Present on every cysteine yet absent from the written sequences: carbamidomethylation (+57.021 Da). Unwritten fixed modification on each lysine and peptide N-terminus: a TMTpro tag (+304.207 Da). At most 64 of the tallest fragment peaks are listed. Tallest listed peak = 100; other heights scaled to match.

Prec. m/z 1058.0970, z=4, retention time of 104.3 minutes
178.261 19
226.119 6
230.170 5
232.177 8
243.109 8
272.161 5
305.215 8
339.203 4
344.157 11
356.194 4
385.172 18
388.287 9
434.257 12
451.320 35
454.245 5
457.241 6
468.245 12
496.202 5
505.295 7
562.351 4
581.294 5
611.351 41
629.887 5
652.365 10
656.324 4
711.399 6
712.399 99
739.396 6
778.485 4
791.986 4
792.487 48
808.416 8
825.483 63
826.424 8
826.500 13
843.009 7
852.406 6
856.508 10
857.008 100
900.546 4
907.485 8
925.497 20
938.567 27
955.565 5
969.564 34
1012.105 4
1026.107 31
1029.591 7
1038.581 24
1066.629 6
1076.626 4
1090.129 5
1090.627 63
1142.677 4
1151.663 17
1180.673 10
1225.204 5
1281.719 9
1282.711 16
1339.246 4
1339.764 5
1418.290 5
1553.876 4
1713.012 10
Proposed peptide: EAFSSVIIKEPQIEPTADLTGITNQLITCK
Assignment confidence: very strong
Error: +2.4 ppm
Matched intensity: 84%
Bond coverage: 25 of 29
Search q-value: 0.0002
Protein's organism: Mus musculus
Precursor neutral mass: 4228.359 Da
Fragment assignments:
178.261 19 none
226.119 6 int(PQ)
230.170 5 none
232.177 8 none
243.109 8 int(NQ)
272.161 5 int(LTG)
305.215 8 cleaved tag
339.203 4 int(PQI)
344.157 11 int(TNQ)
356.194 4 int(NQL)
385.172 18 int(PTAD)
388.287 9 none
434.257 12 b1
451.320 35 y1
454.245 5 none
457.241 6 int(ITNQ)
468.245 12 int(EPQI)
496.202 5 none
505.295 7 b2
562.351 4 int(KE)
581.294 5 none
611.351 41 y2
629.887 5 none
652.365 10 b3
656.324 4 none
711.399 6 a4
712.399 99 y3
739.396 6 b4
778.485 4 none
791.986 4 none
792.487 48 b9²⁺
808.416 8 b5-H2O
825.483 63 y4
826.424 8 b5
826.500 13 none
843.009 7 none
852.406 6 none
856.508 10 none
857.008 100 b10²⁺
900.546 4 none
907.485 8 b6-H2O
925.497 20 b6
938.567 27 y5
955.565 5 none
969.564 34 b12²⁺
1012.105 4 none
1026.107 31 b13²⁺
1029.591 7 none
1038.581 24 b7
1066.629 6 y6
1076.626 4 none
1090.129 5 none
1090.627 63 b14²⁺
1142.677 4 none
1151.663 17 b8
1180.673 10 y7
1225.204 5 b17²⁺
1281.719 9 y8
1282.711 16 b18²⁺
1339.246 4 b19²⁺
1339.764 5 none
1418.290 5 b21²⁺
1553.876 4 none
1713.012 10 b10

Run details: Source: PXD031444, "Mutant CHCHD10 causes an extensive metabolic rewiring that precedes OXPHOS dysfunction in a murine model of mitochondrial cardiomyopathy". The sample originates from Mus musculus. Sample details: material: heart. The protein sample was treated with trypsin for digestion. Recorded with HCD fragmentation (instrument: Orbitrap Fusion Lumos).